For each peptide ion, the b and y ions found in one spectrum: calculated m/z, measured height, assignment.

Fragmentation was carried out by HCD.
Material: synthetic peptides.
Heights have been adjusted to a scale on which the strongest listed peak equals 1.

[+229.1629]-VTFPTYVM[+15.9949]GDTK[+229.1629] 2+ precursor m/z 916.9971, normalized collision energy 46
329.239 / 1.00 [b1+]
376.276 / 0.44 [y1+]
430.286 / 0.92 [b2+]
477.323 / 0.60 [y2+]
577.355 / 0.34 [b3+]
592.350 / 0.05 [y3+]
649.372 / 0.14 [y4+]
674.407 / 0.03 [b4+]
775.455 / 0.10 [b5+]
938.518 / 0.03 [b6+]

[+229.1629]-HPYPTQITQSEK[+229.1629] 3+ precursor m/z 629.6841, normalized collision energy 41
232.645 / 0.01 [b2++]
314.176 / 0.17 [b3++]
362.703 / 0.01 [b4++]
367.229 / 1.00 [b1+]
376.276 / 0.55 [y1+]
413.226 / 0.07 [b5++]
464.282 / 0.11 [b2+]
477.256 / 0.08 [b6++]
505.318 / 0.23 [y2+]
592.350 / 0.59 [y3+]
627.345 / 0.91 [b3+]
720.409 / 0.24 [y4+]
821.457 / 0.38 [y5+]
825.446 / 0.09 [b5+]
934.541 / 0.06 [y6+]
953.504 / 0.10 [b6+]

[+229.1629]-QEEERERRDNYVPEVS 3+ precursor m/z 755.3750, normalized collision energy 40
106.050 / 0.20 [y1+]
205.118 / 0.32 [y2+]
358.229 / 0.36 [b1+]
431.214 / 1.00 [y4+]
451.232 / 0.41 [b5++]
487.271 / 0.77 [b2+]
515.754 / 0.26 [b6++]
593.804 / 0.39 [b7++]
616.314 / 0.99 [b3+]
671.855 / 0.30 [b8++]
682.334 / 0.52 [y11++]
729.368 / 0.25 [b9++]
745.357 / 0.42 [b4+]
760.384 / 0.19 [y12++]
824.906 / 0.41 [y13++]

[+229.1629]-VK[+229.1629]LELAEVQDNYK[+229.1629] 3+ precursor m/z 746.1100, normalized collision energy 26
329.239 / 0.03 [b1+]
343.752 / 0.03 [b2++]
376.276 / 0.29 [y1+]
400.294 / 0.06 [b3++]
448.737 / 0.11 [y5++]
464.815 / 0.27 [b4++]
498.272 / 0.06 [y6++]
521.357 / 0.22 [b5++]
539.339 / 0.14 [y2+]
556.876 / 0.32 [b6++]
562.793 / 0.01 [y7++]
621.397 / 0.91 [b7++]
653.382 / 0.33 [y3+]
670.931 / 1.00 [b8++]
734.961 / 0.54 [b9++]
768.409 / 0.34 [y4+]
792.474 / 0.42 [b10++]
849.496 / 0.12 [b11++]
896.468 / 0.26 [y5+]
928.623 / 0.01 [b4+]
931.027 / 0.06 [b12++]
954.546 / 0.02 [y12++]
995.536 / 0.08 [y6+]
1112.744 / 0.02 [b6+]
1124.578 / 0.04 [y7+]
1195.616 / 0.02 [y8+]
1241.787 / 0.03 [b7+]
1308.700 / 0.01 [y9+]
1340.855 / 0.01 [b8+]

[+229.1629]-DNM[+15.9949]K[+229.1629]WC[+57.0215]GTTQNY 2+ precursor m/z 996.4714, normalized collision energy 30
182.081 / 0.09 [y1+]
296.124 / 0.13 [y2+]
345.197 / 0.60 [b1+]
424.183 / 0.13 [y3+]
459.240 / 0.13 [b2+]
525.230 / 0.04 [y4+]
606.275 / 0.05 [b3+]
655.325 / 0.20 [b6++]
683.836 / 0.09 [b7++]
734.360 / 0.33 [b8++]
784.884 / 0.31 [b9++]
848.913 / 0.67 [b10++]
905.934 / 1.00 [b11++]
1029.409 / 0.05 [y8+]
1149.613 / 0.09 [b5+]
1386.667 / 0.07 [y9+]
1467.713 / 0.05 [b8+]

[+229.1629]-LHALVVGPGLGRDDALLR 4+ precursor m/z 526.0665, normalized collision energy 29
175.119 / 0.06 [y1+]
240.660 / 0.22 [b2++]
276.179 / 0.45 [b3++]
332.721 / 0.61 [b4++]
343.254 / 0.07 [b1+]
382.255 / 0.30 [b5++]
394.891 / 0.13 [y11+++]
413.898 / 0.02 [y12+++]
431.789 / 0.02 [b6++]
446.921 / 0.01 [y13+++]
458.254 / 0.02 [y8++]
460.300 / 0.04 [b7++]
472.324 / 0.07 [y4+]
480.313 / 0.18 [b2+]
543.307 / 0.10 [y10++]
551.350 / 0.35 [b3+]
587.351 / 0.02 [y5+]
591.833 / 0.44 [y11++]
620.344 / 1.00 [y12++]
664.434 / 0.23 [b4+]
669.878 / 1.00 [y13++]
719.412 / 0.51 [y14++]
763.503 / 0.11 [b5+]
775.954 / 0.13 [y15++]
811.473 / 0.02 [y16++]
862.571 / 0.02 [b6+]
919.593 / 0.02 [b7+]

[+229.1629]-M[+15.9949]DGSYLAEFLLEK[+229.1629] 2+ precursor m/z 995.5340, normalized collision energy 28
376.276 / 1.00 [y1+]
377.206 / 0.26 [b1+]
492.233 / 0.98 [b2+]
505.318 / 0.50 [y2+]
549.254 / 0.08 [b3+]
618.402 / 0.40 [y3+]
636.286 / 0.11 [b4+]
731.486 / 0.21 [y4+]
799.349 / 0.17 [b5+]
878.555 / 0.29 [y5+]
912.433 / 0.33 [b6+]
983.471 / 0.18 [b7+]
1007.597 / 0.22 [y6+]
1078.635 / 0.29 [y7+]
1112.513 / 0.15 [b8+]
1191.719 / 0.12 [y8+]
1259.582 / 0.07 [b9+]
1354.782 / 0.07 [y9+]
1372.666 / 0.07 [b10+]
1485.750 / 0.06 [b11+]
1498.835 / 0.28 [y11+]
1613.862 / 0.04 [y12+]
1614.792 / 0.07 [b12+]

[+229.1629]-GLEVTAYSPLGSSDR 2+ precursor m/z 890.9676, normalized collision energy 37
175.119 / 0.91 [y1+]
287.192 / 0.44 [b1+]
290.146 / 0.05 [y2+]
377.178 / 0.06 [y3+]
400.276 / 0.36 [b2+]
464.210 / 0.06 [y4+]
521.231 / 0.12 [y5+]
529.318 / 1.00 [b3+]
628.387 / 0.41 [b4+]
634.315 / 0.03 [y6+]
729.434 / 0.39 [b5+]
731.368 / 0.24 [y7+]
800.472 / 0.44 [b6+]
818.400 / 0.18 [y8+]
963.535 / 0.26 [b7+]
981.464 / 0.15 [y9+]
1050.567 / 0.25 [b8+]
1052.501 / 0.17 [y10+]
1153.548 / 0.26 [y11+]
1252.617 / 0.19 [y12+]
1260.704 / 0.03 [b10+]
1317.725 / 0.01 [b11+]
1381.659 / 0.12 [y13+]
1494.743 / 0.05 [y14+]
1606.816 / 0.10 [b14+]